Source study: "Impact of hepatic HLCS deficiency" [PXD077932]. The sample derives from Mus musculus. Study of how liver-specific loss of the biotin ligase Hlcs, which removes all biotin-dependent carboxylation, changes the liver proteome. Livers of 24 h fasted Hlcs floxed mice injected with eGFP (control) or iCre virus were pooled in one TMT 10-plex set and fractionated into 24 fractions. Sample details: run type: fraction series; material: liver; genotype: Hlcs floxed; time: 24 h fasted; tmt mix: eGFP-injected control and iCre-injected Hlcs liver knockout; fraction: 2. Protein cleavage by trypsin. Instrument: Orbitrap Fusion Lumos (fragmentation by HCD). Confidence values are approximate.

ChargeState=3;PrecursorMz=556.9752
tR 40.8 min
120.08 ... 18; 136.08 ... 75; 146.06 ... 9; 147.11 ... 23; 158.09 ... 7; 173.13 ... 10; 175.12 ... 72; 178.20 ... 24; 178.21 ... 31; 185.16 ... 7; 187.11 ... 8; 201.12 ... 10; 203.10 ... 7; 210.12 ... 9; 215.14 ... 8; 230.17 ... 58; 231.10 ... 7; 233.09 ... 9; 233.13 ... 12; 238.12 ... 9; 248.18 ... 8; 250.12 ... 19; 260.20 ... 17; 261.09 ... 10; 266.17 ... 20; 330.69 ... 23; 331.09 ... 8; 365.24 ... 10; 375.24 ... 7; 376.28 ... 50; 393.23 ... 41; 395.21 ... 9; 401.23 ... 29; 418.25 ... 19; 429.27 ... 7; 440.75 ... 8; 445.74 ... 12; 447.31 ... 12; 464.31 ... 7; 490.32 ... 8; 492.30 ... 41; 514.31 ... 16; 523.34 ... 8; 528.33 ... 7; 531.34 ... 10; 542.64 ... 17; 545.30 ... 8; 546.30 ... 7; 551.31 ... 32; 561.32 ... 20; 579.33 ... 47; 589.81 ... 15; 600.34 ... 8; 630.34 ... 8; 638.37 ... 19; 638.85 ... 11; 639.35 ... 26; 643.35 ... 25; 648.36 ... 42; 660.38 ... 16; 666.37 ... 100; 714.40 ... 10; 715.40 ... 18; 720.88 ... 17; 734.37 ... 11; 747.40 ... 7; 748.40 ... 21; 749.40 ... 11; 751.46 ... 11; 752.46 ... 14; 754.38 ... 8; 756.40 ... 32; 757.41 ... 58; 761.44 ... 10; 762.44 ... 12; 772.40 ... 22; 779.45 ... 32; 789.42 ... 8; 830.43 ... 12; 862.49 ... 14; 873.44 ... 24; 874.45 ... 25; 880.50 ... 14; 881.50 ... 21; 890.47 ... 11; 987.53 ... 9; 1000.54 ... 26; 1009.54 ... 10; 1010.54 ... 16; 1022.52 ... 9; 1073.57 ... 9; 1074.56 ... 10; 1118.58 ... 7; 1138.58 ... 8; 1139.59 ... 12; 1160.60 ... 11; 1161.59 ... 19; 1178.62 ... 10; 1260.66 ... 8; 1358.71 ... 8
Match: (+229.16)-YVSSLTEEISRR
Conf.: confident
Alternatives: n/a
Molecular formula: C69[13C]4H122N19[15N]O24; Mass error: -0.5 ppm; Explained intensity: 55%; Backbone bonds with an ion: 10 of 11; From protein: Protein ERGIC-53 (Lman1, Q9D0F3); Location: 370-381; Residues the ladder does not order: S10-R11
Assignments: 666.37 b4; 136.08 imm(Y); 175.12 y1; 230.17 tag ion; 579.33 b3; 648.36 b4-H2O; 492.30 b2; 393.23 b1; 779.45 b5; 401.23 y3-NH3; 874.45 y7-NH3 isotope; 643.35 y5-NH3; 873.44 y7-NH3; 330.69 y5 2+; 772.40 y6-NH3; 266.17 y4 2+; 561.32 b3-H2O; 418.25 y3; 638.37 a4; 660.38 y5; 514.31 y4-NH3; 880.50 b6; 862.49 b6-H2O; 445.74 y7 2+; 1160.60 y10-NH3; 890.47 y7; 638.85 y11 2+; 751.46 a5; 761.44 b5-H2O; 1074.56 y9-NH3 isotope; 531.34 y4; 365.24 a1; 1009.54 b7; 201.12 internal SL; 173.13 internal SL-CO; 395.21 y6 2+; 1073.57 y9-NH3; 1138.58 b8; 215.14 internal LT; 789.42 y6; 187.11 internal VS; 158.09 y1-NH3; 231.10 internal TE; 203.10 internal TE-CO; 464.31 a2